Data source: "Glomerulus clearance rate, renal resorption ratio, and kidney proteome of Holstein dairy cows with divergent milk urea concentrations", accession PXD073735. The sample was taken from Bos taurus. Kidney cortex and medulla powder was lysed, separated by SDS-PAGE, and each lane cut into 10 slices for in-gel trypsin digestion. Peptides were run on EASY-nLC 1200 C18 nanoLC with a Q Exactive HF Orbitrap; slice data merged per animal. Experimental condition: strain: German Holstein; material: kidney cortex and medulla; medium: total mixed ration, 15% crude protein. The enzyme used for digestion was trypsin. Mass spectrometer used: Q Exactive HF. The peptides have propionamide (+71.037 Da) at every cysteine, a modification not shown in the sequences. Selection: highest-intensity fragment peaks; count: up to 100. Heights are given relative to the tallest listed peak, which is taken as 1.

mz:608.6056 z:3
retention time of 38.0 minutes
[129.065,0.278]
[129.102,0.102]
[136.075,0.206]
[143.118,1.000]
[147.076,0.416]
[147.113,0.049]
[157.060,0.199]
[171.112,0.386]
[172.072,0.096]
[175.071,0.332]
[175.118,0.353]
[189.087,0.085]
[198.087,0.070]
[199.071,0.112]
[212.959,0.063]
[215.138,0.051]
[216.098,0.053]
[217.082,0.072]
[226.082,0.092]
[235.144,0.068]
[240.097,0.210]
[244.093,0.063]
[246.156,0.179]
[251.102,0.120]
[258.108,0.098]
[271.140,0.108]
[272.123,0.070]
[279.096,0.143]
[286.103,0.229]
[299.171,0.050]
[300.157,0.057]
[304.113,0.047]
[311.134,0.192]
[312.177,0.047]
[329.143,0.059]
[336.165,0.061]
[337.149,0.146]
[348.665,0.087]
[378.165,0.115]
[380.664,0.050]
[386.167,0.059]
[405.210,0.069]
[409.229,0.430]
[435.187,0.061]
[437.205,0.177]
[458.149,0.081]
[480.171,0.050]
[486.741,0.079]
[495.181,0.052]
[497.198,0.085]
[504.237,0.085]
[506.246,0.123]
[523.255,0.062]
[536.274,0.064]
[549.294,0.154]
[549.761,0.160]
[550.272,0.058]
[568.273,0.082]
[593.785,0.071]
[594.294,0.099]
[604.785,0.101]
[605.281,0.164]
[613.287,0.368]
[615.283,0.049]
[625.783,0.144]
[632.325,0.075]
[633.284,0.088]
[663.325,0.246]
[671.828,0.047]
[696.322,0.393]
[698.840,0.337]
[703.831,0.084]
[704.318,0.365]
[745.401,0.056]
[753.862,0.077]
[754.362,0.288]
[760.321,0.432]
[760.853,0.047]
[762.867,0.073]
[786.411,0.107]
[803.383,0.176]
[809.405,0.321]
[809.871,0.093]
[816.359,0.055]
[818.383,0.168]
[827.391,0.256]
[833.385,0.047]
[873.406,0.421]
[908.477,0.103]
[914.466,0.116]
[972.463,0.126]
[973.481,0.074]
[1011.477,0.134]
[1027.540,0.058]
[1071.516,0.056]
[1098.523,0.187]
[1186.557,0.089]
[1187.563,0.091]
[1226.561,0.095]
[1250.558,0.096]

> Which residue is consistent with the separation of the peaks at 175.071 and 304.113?
The gap comes to 129.042. The residue that fits is glutamate (E), residue mass 129.043.

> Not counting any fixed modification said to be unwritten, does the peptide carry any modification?
Yes, this peptide carries oxidation on M11 and oxidation on M13.

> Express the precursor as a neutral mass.
That works out to 1822.795 Da: (m/z − 1.00728) × 3.

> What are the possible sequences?
  SSENGVDYVIM[+15.9949]GM[+15.9949]PHR, confident, 99%

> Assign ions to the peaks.
ion	m/z
y6	760.32
y3	409.23
y7	873.41
a2	147.08
y6-CH4SO	696.32
y5	613.29
y1	175.12
b2	175.07
y7-CH4SO	809.41
b3-H2O	286.10
imm(Y)	136.08
b2-H2O	157.06
y7++	437.21
y10++	625.78
y8	972.46
internal VDY	378.17
internal NGV	271.14
y8-CH4SO	908.48
y10	1250.56
y10-CH4SO 13C	1187.56
y10-CH4SO	1186.56
y6-CH4SO++	348.67
y12++	703.83
y9++	568.27
b5-NH3	458.15
y8++	486.74
y10-CH4SO++	593.79
internal GVD	272.12
y7-CH4SO++	405.21
y9-CH4SO++	536.27
internal YVIM[+15.9949]	523.26
internal GVDY	435.19
internal NGVD	386.17
y6++	380.66
y13++	760.85
y12-CH4SO++	671.83
y2	312.18
b3	304.11
Probably mixed in: GIEQAVQSHAVAEEEAR, charge 3, m/z 608.63; its peaks: b2 171.11, y2 246.16, b3 300.16, y4 504.24, y5 633.28, y6 704.32, y7 803.38, y9 1011.48